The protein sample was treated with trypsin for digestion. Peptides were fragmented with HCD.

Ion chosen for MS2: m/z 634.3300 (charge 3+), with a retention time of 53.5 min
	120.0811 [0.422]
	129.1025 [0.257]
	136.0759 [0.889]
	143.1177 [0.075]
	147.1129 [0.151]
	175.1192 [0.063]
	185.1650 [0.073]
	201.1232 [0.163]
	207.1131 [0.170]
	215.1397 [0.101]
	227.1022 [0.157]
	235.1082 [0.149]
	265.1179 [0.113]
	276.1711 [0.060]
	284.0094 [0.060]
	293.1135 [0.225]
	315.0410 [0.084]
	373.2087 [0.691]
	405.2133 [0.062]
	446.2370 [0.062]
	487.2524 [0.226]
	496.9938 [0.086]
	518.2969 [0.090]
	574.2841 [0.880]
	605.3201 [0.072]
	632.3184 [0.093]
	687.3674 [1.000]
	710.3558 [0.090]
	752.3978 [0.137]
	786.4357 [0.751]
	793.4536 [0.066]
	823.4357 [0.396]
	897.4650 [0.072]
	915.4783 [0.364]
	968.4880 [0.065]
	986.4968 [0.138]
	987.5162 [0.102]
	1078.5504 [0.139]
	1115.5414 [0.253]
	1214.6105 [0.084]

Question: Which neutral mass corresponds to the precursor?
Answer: In daltons, 1899.968, from (m/z − 1.00728) × 3.

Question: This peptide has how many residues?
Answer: Its length is 16 residues.

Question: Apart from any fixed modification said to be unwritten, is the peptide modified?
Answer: No reportable modification.

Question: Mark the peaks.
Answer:
y1 147.11
y3 373.21
y4 487.25
y5 574.28
y6 687.37
y7 786.44
y8 915.48
y9 1078.55
b2 276.17
b3 405.21
b4 518.30
b6 752.40
b7 823.44
b8 986.50
b9 1115.54
b10 1214.61
y1-H2O 129.10
y8-H2O 897.47
b8-H2O 968.49
internal IS 201.12
internal SF-CO 207.11
internal PE 227.10
internal SF 235.11
internal YE-CO 265.12
internal YE 293.11
immonium F 120.08
immonium Y 136.08

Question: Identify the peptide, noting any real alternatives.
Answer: FKEISFAYEVLSNPEK (confident, 99%)

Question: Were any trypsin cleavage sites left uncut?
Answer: Yes, 1; the enzyme did not cut after K2.